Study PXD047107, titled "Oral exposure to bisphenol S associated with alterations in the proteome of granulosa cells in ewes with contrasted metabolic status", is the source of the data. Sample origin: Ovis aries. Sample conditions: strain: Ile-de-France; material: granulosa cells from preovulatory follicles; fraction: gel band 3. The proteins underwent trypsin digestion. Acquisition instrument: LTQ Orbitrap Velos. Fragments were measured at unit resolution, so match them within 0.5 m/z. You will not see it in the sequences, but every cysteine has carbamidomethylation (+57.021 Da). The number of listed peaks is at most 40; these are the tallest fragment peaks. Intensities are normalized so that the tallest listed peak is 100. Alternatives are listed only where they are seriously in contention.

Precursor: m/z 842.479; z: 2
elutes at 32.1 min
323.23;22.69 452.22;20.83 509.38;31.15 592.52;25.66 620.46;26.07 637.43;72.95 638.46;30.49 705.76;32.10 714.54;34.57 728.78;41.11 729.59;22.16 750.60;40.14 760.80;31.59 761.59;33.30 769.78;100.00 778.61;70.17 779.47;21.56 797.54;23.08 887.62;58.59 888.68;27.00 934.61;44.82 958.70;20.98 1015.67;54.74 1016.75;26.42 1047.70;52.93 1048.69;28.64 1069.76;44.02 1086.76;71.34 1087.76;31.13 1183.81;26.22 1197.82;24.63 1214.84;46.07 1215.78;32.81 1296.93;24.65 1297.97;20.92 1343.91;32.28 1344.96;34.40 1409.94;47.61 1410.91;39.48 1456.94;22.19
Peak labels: no assignments
What it could be: unknown
Measured neutral mass: 1682.943 Da